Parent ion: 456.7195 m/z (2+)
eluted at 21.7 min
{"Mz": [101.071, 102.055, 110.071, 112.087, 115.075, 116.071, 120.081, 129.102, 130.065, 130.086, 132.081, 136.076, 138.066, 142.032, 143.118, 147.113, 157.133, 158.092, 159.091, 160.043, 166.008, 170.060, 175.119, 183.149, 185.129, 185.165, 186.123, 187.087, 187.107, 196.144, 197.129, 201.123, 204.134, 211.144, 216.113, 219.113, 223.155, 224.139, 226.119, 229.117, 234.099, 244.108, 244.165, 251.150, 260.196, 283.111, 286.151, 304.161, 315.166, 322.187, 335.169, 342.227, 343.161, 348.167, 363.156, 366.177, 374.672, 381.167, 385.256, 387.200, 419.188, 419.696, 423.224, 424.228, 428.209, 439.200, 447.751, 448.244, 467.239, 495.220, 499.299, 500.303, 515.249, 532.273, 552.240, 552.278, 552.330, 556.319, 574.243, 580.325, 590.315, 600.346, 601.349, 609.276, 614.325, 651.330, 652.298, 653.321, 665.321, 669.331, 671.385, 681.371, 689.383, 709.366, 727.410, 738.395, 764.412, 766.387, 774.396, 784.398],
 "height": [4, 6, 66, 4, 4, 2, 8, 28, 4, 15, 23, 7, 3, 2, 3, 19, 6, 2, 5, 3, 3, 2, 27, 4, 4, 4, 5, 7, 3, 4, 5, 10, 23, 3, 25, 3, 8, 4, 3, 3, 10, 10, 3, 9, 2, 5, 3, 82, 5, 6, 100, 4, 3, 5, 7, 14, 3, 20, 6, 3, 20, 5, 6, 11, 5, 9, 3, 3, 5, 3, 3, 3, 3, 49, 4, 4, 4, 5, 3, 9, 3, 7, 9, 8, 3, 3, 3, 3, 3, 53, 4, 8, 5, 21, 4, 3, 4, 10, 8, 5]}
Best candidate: GWHLDER (confidence 99%)
Mods: none | Calculated mass: 911.4250 Da | Bonds covered: 6 of 6 | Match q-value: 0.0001 | Precursor neutral mass: 911.424 Da
Fragment ions: 102.055 (Imm-E), 110.071 (Imm-H), 112.087 (Imm-R-17), 158.092 (y1-17), 159.091 (Imm-W), 175.119 (y1), 201.123 (internal LD-28), 216.113 (a2), 223.155 (internal HL-28), 229.117 (internal LD), 244.108 (b2), 251.150 (internal HL), 286.151 (y2-18), 304.161 (y2), 335.169 (y5^2), 363.156 (b3-18), 366.177 (internal HLD), 381.167 (b3), 419.188 (y3), 419.696 (y6-17^2), 428.209 (y6^2), 495.220 (internal HLDE), 515.249 (y4-17), 532.273 (y4), 609.276 (b5), 669.331 (y5)

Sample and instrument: Enzyme: trypsin. Mass spectrometer Orbitrap Exploris 480, fragmentation HCD.